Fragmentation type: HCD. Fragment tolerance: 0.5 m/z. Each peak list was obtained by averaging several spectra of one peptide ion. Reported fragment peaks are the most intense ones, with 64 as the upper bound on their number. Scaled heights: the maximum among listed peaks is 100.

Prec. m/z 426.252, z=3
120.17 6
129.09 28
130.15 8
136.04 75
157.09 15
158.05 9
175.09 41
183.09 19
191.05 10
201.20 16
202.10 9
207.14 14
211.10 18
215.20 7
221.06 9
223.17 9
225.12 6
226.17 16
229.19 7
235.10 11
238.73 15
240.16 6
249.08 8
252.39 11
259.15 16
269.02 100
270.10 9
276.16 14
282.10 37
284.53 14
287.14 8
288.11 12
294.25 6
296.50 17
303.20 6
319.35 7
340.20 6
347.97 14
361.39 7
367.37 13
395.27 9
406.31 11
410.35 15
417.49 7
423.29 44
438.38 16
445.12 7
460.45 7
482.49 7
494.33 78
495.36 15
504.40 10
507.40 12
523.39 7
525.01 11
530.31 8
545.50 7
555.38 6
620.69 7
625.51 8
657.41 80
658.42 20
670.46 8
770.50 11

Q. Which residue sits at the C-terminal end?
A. Arginine, written R.

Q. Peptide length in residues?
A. Residue count: 11.

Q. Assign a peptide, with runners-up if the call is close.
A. PKPLAIYAFTR
Match confidence: almost certain, 99%

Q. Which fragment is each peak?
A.
- 175.09: y1 +R
- 276.16: y2 +T
- 423.29: y3 +F
- 494.33: y4 +A
- 657.41: y5 +Y
- 770.50: y6 +I
- 226.17: b2 +PK
- 507.40: b5 +PLA
- 259.15: y2-NH3
- 120.17: Imm-F
- 136.04: Imm-Y
- 495.36: y4 iso1
- 658.42: y5 iso1

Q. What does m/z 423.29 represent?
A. Assignment for m/z 423.29: y3, i.e. the last 3 residues (FTR), charge 1+.

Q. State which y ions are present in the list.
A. y1, y2, y3, y4, y5 and y6.

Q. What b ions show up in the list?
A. b2 and b5.